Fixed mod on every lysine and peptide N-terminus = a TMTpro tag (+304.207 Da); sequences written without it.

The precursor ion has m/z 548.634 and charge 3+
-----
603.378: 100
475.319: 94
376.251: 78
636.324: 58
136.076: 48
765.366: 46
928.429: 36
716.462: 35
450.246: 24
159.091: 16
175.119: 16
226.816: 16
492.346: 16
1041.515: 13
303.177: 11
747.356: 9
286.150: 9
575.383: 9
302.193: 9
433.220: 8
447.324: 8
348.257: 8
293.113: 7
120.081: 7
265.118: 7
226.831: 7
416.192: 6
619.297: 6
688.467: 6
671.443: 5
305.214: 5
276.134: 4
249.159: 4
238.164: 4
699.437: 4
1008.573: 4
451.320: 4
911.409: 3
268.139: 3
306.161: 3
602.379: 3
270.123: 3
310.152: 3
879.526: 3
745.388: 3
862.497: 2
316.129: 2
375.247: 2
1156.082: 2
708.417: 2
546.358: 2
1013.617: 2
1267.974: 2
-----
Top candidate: AVQLYEWFQR [very high]
Measured neutral mass: 1642.880 Da
Peaks accounted for:
imm F 120.08
imm Y 136.08
imm W 159.09
y1 175.12
internal YE-CO 265.12
internal FQ 276.13
y2-NH3 286.15
internal YE 293.11
y2 303.18
whole tag 305.21
y4-NH3++ 310.15
internal EW 316.13
a1 348.26
b1 376.25
y3-NH3 433.22
a2 447.32
y3 450.25
b2 475.32
a3 575.38
b3 603.38
y4-NH3 619.30
y4 636.32
a4 688.47
b4-NH3 699.44
b4 716.46
y5-H2O 747.36
y5 765.37
b5-NH3 862.50
b5 879.53
y6-NH3 911.41
y6 928.43
b6 1008.57
y7 1041.52

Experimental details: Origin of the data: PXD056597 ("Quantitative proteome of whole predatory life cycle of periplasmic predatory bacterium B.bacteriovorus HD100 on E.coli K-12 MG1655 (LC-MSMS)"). The sample material stems from Bdellovibrio bacteriovorus HD100. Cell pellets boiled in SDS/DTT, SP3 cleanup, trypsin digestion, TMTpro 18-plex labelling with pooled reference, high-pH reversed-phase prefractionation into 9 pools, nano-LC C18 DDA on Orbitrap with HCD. Enzyme: trypsin. The spectra were recorded on Orbitrap Fusion Lumos.